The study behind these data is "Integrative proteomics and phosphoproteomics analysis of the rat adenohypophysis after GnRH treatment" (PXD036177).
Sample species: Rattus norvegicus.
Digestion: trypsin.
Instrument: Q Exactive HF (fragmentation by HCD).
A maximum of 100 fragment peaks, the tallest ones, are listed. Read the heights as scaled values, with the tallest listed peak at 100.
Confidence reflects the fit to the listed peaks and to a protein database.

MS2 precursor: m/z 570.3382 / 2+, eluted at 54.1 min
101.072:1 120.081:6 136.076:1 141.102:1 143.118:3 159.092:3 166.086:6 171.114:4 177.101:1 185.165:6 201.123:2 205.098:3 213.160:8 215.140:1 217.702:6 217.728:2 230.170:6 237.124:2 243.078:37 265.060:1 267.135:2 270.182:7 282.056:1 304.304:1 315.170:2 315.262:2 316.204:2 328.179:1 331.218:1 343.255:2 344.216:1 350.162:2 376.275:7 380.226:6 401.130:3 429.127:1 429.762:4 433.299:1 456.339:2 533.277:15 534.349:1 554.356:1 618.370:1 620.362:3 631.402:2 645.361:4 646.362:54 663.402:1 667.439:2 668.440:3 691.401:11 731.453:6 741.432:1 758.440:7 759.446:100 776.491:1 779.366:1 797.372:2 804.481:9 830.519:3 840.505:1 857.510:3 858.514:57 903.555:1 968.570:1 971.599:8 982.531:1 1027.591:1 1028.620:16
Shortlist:
* [+229.1629]-IYNALVAF: 0.70
Ion assignments:
691.401 b4
804.481 b5
166.086 y1
120.081 Imm-F
230.170 intact tag
620.362 b3
237.124 y2
343.255 b1
315.262 a1
136.076 Imm-Y
903.555 b6
663.402 a4
776.491 a5